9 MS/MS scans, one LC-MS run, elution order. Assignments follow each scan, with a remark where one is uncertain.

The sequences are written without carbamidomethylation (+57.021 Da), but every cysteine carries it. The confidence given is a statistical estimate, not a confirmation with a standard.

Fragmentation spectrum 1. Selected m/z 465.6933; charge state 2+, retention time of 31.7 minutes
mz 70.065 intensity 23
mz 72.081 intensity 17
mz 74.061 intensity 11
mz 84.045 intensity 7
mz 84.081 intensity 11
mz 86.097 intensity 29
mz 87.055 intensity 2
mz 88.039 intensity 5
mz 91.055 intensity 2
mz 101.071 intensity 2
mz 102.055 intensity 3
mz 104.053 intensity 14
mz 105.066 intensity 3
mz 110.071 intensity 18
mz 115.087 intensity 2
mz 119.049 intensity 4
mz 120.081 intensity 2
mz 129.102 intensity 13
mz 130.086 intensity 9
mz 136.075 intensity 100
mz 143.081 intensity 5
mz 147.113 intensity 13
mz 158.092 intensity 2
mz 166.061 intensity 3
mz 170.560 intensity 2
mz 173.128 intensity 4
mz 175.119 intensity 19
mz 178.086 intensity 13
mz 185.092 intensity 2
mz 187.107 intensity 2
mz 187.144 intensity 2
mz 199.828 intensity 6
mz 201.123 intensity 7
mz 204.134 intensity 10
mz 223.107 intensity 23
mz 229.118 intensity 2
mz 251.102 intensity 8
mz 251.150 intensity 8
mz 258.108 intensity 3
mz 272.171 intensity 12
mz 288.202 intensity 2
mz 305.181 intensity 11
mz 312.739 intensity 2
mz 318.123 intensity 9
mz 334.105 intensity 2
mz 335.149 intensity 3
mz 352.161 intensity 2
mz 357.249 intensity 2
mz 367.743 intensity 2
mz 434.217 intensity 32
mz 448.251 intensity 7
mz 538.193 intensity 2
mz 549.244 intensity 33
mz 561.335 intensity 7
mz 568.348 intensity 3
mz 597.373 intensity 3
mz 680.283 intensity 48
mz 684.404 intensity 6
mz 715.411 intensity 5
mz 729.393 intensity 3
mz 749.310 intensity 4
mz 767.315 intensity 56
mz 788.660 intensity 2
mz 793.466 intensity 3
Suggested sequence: YSMDVCR, firm
Calculated mass: 929.3735 Da; Matched intensity: 56%; Bond coverage: 6 of 6; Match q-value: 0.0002; Order taken from the database: none
Fragment assignments:
imm. V 72.081
imm. D 88.039
imm. M 104.053
imm. Y 136.075
y1-NH3 158.092
y1 175.119
a2 223.107
b2 251.102
y2-NH3 318.123
int SMD 334.105
y2 335.149
y3 434.217
y4 549.244
y5 680.283
y6-H2O 749.310
y6 767.315

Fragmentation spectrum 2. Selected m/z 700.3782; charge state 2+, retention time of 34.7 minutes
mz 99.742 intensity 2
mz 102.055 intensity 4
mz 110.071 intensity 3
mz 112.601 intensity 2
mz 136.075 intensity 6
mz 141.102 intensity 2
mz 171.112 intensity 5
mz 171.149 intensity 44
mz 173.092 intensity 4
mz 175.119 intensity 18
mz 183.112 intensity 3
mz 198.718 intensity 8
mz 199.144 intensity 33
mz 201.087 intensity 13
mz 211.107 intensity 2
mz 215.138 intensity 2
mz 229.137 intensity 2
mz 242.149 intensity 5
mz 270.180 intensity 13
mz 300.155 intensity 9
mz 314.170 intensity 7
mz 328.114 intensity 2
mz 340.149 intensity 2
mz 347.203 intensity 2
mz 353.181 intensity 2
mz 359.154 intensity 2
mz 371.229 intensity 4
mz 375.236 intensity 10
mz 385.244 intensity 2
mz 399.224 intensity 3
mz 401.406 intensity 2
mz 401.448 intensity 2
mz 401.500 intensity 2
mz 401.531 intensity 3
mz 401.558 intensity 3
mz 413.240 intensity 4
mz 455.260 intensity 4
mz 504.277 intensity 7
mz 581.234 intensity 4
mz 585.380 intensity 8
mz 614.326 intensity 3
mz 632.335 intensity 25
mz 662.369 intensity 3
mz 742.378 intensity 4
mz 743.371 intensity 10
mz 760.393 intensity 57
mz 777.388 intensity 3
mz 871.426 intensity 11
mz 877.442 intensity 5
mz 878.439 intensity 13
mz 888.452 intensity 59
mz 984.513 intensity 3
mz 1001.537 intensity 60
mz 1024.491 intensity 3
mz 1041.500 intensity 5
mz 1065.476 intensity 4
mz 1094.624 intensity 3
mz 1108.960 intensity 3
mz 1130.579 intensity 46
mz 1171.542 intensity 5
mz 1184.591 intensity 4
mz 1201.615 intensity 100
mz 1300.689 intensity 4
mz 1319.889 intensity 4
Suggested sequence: VVAELQQQETVR, firm
Calculated mass: 1398.7467 Da; Matched intensity: 83%; Bond coverage: 10 of 11; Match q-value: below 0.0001; Order taken from the database: T10-V11
Fragment assignments:
imm. E 102.055
int VA 171.112
a2 171.149
int AE-CO 173.092
y1 175.119
b2 199.144
int AE 201.087
int LQ 242.149
b3 270.180
int VAE 300.155
int AEL 314.170
int QET 359.154
a4 371.229
y3 375.236
b4 399.224
int VAEL 413.240
y4 504.277
y5-H2O 614.326
y5 632.335
y6-H2O 742.378
y6-NH3 743.371
y6 760.393
y7-NH3 871.426
y7 888.452
y8-NH3 984.513
y8 1001.537
y9 1130.579
y10-NH3 1184.591
y10 1201.615
y11 1300.689

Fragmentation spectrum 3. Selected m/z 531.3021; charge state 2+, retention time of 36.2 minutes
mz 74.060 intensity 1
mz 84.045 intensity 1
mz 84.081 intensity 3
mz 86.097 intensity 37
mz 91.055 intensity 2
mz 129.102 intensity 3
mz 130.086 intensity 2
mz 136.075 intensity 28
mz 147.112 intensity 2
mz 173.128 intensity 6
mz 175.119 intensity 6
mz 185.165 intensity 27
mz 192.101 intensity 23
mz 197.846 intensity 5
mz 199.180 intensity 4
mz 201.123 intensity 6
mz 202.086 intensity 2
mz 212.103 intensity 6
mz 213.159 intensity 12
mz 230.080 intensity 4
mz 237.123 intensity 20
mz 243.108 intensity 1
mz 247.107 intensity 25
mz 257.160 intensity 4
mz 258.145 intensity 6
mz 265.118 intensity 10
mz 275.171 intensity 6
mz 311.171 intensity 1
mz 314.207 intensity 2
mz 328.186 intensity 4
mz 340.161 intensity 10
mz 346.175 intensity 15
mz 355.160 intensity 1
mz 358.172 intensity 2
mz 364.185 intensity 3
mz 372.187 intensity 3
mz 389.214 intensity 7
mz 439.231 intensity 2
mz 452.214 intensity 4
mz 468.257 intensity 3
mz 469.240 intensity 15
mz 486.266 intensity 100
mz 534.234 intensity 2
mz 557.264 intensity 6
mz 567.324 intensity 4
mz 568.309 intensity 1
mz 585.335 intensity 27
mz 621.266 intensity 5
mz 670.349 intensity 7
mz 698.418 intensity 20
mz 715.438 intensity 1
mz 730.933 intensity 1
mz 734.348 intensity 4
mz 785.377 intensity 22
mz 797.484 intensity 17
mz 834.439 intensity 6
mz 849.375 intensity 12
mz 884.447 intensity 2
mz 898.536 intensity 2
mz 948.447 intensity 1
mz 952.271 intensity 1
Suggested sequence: YTVIVPNQK, firm
Calculated mass: 1060.5917 Da; Matched intensity: 70%; Bond coverage: 8 of 8; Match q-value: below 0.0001; Order taken from the database: none
Fragment assignments:
imm. T 74.060
imm. Q-NH3 84.045
imm. K-NH3 84.081
imm. L/I 86.097
y1-H2O 129.102
y1-NH3 130.086
imm. Y 136.075
y1 147.112
int TV-CO 173.128
int TV 201.123
int PN 212.103
a2 237.123
int NQ 243.108
b2-H2O 247.107
y2-H2O 257.160
y2-NH3 258.145
b2 265.118
y2 275.171
int VPN 311.171
int TVI 314.207
int PNQ 340.161
b3-H2O 346.175
b3 364.185
y3-NH3 372.187
y3 389.214
int VPNQ 439.231
y4-H2O 468.257
y4-NH3 469.240
y4 486.266
y5-NH3 568.309
y5 585.335
y6 698.418
y7 797.484
y8 898.536
Further peaks fit a co-eluting peptide: LVDISPM[Oxidation]DR/2 at m/z 531.27, with y1 175.119, b2 213.159, b3 328.186, y4 534.234, y5 621.266, y6 734.348, y7 849.375, y8 948.447

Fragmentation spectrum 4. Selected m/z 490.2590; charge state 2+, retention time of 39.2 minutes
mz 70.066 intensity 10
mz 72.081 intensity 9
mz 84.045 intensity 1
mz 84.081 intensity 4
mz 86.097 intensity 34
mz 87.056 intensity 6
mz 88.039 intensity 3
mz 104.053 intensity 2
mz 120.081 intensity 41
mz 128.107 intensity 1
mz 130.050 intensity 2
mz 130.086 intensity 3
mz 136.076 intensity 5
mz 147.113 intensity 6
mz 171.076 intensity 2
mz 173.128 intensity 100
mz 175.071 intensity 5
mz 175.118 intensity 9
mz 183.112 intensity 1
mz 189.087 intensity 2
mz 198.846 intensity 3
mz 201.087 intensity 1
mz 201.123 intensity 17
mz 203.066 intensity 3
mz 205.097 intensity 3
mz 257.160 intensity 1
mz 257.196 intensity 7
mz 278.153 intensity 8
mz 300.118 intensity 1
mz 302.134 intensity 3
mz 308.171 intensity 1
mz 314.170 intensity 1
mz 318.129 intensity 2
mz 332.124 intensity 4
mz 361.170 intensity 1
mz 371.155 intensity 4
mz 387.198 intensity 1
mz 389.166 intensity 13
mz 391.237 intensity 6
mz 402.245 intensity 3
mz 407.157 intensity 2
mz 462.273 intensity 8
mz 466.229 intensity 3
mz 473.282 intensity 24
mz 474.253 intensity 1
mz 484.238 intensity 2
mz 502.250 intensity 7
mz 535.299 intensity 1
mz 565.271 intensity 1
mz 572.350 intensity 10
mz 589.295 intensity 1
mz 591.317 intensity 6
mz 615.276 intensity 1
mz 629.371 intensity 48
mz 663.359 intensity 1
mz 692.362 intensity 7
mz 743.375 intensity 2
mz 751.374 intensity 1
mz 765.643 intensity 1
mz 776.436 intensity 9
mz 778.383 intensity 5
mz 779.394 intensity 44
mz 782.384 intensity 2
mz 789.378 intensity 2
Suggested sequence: SLSTEALMK, firm
Calculated mass: 978.5056 Da; Matched intensity: 52%; Bond coverage: 7 of 8; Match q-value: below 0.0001; Order taken from the database: S1-L2
Fragment assignments:
imm. E-H2O 84.045
imm. K-NH3 84.081
imm. L/I 86.097
imm. M 104.053
y1-NH3 130.086
y1 147.113
int ST-H2O 171.076
a2 173.128
b2-H2O 183.112
int ST 189.087
int EA 201.087
b2 201.123
y2 278.153
int STE-H2O 300.118
int TEA 302.134
int EAL 314.170
int STE 318.129
int STEA 389.166
y3 391.237
y4 462.273
y5 591.317
y6 692.362
y7 779.394
Further peaks fit a co-eluting peptide: DSFGVAQVR/2 at m/z 489.75, with y1 175.118, b2 203.066, y3 402.245, b4 407.157, y4 473.282, y5 572.350, y6 629.371, y7 776.436

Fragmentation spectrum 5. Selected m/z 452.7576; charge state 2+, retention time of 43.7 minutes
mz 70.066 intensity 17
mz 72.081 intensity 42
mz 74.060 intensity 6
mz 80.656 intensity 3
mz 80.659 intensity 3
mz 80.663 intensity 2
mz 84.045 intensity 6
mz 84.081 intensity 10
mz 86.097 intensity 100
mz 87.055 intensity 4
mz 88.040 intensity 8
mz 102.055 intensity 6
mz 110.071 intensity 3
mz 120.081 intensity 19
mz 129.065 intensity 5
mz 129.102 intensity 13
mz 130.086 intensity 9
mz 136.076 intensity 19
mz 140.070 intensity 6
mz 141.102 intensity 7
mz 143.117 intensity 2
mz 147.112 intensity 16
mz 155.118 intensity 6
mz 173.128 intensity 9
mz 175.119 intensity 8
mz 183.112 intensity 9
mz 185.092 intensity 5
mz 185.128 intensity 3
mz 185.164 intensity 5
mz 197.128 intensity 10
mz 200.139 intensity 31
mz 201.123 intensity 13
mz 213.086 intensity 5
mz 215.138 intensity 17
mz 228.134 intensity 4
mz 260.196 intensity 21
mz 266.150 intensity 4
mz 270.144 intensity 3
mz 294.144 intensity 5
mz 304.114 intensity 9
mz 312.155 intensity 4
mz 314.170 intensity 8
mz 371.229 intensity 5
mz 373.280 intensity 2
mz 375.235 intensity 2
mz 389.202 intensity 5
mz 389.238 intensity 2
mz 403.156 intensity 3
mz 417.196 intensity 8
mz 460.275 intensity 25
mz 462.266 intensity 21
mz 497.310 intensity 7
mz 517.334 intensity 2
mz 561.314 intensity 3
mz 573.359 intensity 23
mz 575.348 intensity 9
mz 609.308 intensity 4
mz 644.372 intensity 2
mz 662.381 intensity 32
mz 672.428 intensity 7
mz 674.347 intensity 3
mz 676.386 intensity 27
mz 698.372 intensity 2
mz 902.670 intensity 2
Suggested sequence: EISLSSIR, firm
Calculated mass: 903.5025 Da; Matched intensity: 30%; Bond coverage: 5 of 7; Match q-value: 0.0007; Order taken from the database: E1-I2, S6-I7
Fragment assignments:
imm. E-H2O 84.045
imm. L/I 86.097
a1 102.055
y1 175.119
a2 215.138
b3-H2O 312.155
y3 375.235
y4 462.266
y5 575.348
y6-H2O 644.372
y6 662.381
Further peaks fit a co-eluting peptide: ETVLAELK/2 at m/z 451.76, with y1 147.112, y2 260.196, y3 389.238, y4 460.275, y5 573.359, y6 672.428

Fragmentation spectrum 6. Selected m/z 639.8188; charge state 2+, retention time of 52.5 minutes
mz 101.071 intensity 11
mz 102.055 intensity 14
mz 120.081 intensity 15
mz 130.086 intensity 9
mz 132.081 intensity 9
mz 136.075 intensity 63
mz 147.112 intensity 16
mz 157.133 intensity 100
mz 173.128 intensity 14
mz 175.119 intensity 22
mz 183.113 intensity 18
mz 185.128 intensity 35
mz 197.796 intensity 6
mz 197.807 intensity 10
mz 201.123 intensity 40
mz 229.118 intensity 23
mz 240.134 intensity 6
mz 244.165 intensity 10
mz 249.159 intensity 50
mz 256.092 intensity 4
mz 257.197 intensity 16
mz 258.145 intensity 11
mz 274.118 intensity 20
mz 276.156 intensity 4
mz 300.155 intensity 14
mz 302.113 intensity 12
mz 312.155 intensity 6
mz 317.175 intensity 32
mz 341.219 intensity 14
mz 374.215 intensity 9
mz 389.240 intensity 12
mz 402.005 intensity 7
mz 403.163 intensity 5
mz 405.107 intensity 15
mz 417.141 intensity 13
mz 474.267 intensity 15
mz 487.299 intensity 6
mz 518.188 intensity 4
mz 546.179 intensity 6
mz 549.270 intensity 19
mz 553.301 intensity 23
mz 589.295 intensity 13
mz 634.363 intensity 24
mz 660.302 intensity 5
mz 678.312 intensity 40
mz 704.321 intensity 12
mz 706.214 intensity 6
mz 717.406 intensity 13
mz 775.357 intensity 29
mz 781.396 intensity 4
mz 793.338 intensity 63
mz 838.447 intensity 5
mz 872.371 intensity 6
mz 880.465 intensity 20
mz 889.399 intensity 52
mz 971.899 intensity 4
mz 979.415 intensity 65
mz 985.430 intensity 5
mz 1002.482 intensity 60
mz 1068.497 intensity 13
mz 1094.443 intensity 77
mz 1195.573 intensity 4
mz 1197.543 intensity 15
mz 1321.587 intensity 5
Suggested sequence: YLLNADDLADR, firm
Calculated mass: 1277.6252 Da; Matched intensity: 26%; Bond coverage: 7 of 10; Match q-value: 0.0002; Order taken from the database: Y1-L2, L8-D10
Fragment assignments:
imm. Y 136.075
y1 175.119
a2 249.159
int LLN 341.219
y4 474.267
y5 589.295
y6 704.321
y7 775.357
y8-NH3 872.371
y8 889.399
y9 1002.482
Further peaks fit a co-eluting peptide: ALDWDECLEK/2 at m/z 639.79, with y1 147.112, b2 185.128, y2 276.156, b3 300.155, y3 389.240, y4 549.270, y5 678.312, y6 793.338, y7 979.415, y8 1094.443

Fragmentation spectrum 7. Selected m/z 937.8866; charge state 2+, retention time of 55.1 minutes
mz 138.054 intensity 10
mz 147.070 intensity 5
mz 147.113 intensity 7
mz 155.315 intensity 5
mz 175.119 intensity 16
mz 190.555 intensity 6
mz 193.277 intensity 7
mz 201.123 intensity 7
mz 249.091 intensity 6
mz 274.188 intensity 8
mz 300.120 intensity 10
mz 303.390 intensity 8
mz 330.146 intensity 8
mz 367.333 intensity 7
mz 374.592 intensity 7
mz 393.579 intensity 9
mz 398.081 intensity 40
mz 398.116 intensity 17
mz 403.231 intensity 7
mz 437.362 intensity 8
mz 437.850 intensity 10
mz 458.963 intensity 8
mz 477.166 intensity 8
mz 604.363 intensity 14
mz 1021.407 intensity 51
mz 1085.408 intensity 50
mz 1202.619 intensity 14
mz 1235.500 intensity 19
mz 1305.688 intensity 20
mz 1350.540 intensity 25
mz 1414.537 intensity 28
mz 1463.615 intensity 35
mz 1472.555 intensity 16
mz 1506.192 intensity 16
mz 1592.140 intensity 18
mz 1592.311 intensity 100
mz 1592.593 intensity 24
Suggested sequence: VTM[Oxidation]LDDVCMEM[Oxidation]DEVR, tentative; VTM[Oxidation]LDDVCM[Oxidation]EMDEVR, tentative
Fragment assignments for the first candidate:
y1 175.119
b2 201.123
y2 274.188
b3-H2O 330.146
y3 403.231
y8-CH4SO 1021.407
y8 1085.408
y10-CH4SO 1235.500
y11-CH4SO 1350.540
y11 1414.537
y12-CH4SO 1463.615
b12 1472.555

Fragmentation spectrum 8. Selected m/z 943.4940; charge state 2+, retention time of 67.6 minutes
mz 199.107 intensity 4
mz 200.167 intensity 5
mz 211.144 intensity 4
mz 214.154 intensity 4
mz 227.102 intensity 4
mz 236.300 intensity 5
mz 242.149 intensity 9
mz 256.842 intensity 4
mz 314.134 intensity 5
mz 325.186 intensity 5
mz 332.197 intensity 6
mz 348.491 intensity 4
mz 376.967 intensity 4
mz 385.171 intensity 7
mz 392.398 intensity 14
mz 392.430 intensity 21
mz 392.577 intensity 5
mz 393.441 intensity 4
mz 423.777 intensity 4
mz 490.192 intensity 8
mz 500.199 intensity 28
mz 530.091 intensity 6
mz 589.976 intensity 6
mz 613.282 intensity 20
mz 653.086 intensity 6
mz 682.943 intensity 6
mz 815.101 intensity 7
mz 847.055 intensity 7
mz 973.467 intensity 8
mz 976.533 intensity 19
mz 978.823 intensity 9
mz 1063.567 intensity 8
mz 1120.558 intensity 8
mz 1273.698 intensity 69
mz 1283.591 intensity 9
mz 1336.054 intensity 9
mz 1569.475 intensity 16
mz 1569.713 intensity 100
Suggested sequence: IPTDADPISPETELFIK, good
Calculated mass: 1884.9721 Da; Matched intensity: 34%; Bond coverage: 4 of 16; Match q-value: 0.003; Order taken from the database: I1-P2, T3-D6, P7-I8, P10-K17
Fragment assignments:
b2 211.144
int PTD 314.134
int PTDA 385.171
int PTDAD 500.199
b6 613.282
y8 976.533
y9 1063.567
y11 1273.698

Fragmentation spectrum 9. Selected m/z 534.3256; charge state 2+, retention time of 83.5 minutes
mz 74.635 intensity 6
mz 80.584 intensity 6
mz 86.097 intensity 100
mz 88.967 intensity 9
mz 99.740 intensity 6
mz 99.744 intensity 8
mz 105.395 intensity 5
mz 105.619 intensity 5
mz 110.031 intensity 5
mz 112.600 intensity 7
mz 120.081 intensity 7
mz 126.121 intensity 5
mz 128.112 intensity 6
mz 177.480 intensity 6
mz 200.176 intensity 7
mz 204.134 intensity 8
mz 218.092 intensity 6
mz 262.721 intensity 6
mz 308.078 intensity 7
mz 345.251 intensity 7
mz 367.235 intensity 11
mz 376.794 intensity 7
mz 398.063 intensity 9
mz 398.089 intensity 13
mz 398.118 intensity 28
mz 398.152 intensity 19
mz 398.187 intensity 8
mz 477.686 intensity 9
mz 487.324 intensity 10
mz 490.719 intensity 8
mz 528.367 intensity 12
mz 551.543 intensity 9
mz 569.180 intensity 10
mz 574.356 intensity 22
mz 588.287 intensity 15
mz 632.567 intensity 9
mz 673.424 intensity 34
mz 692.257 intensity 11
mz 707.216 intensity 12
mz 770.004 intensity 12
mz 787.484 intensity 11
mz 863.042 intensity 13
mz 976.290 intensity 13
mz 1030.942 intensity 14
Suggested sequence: [Gln->pyro-Glu]-QIGLVSGLLGK, good
Calculated mass: 1066.6386 Da; Matched intensity: 32%; Bond coverage: 4 of 10; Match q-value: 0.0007; Order taken from the database: Q1-L4, G7-L9, G10-K11
Fragment assignments:
imm. L/I 86.097
y2 204.134
y5 487.324
y6 574.356
y7 673.424

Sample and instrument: The sample originates from Schistosoma mansoni. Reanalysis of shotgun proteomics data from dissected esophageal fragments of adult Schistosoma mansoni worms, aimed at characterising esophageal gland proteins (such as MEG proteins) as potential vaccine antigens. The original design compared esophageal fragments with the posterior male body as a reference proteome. Recorded for this sample: material: esophageal fragment of adult worm; time: adult, 45 days after mouse infection. Proteins were digested with trypsin. Note that the instrument was Q Exactive HF.